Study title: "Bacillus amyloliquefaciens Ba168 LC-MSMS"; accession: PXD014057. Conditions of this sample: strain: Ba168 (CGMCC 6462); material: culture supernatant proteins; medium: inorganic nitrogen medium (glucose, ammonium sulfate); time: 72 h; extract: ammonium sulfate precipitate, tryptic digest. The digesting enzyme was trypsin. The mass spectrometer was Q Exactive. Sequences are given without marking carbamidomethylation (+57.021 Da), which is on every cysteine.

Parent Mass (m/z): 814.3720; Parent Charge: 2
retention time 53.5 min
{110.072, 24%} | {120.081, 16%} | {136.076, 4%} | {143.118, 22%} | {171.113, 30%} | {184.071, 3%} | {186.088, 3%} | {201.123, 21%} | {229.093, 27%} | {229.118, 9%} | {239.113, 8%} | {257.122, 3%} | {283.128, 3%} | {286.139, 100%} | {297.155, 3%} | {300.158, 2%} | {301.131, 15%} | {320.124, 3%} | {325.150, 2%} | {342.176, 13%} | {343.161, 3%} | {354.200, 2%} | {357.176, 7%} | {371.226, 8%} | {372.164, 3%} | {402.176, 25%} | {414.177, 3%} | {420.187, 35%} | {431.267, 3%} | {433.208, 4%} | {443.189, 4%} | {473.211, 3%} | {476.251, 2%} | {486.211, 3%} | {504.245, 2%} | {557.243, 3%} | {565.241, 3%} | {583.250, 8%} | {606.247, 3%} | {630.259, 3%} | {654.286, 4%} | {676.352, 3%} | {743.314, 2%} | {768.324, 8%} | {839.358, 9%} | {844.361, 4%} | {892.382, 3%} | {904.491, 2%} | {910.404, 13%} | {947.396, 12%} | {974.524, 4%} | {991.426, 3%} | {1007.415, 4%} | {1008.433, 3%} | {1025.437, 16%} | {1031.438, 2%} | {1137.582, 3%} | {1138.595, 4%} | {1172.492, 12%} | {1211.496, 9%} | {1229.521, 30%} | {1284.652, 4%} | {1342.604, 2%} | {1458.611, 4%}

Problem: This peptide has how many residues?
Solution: It contains 15 residues.

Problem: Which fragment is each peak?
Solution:
- 110.072: immonium H
- 120.081: immonium F
- 136.076: immonium Y
- 143.118: a2
- 171.113: b2
- 186.088: internal AN
- 201.123: internal DL-CO
- 229.118: internal DL
- 239.113: internal HT
- 257.122: internal AAN
- 283.128: y2
- 286.139: b3
- 301.131: internal YH
- 320.124: internal GFD
- 357.176: internal ADLG
- 372.164: internal AYH
- 402.176: y3-H2O
- 420.187: y3
- 433.208: internal DLGF
- 473.211: internal AYHT
- 486.211: internal NAYH
- 565.241: y4-H2O
- 583.250: y4
- 654.286: y5
- 768.324: y6
- 910.404: y8
- 1007.415: y9-H2O
- 1025.437: y9
- 1172.492: y10
- 1229.521: y11
- 1342.604: y12

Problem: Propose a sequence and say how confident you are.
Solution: VADLGFDAANAYHTY
Certainty: very strong

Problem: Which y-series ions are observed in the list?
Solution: y2, y3, y4, y5, y6, y8, y9, y10, y11 and y12.

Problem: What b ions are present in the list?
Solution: b2 and b3.

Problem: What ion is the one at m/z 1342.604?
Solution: The peak at m/z 1342.604 is the ion y12, which here means the last 12 residues (LGFDAANAYHTY), charge 1+.

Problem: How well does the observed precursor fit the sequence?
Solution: The m/z should be 814.3730 in theory, so the error is -1.2 ppm.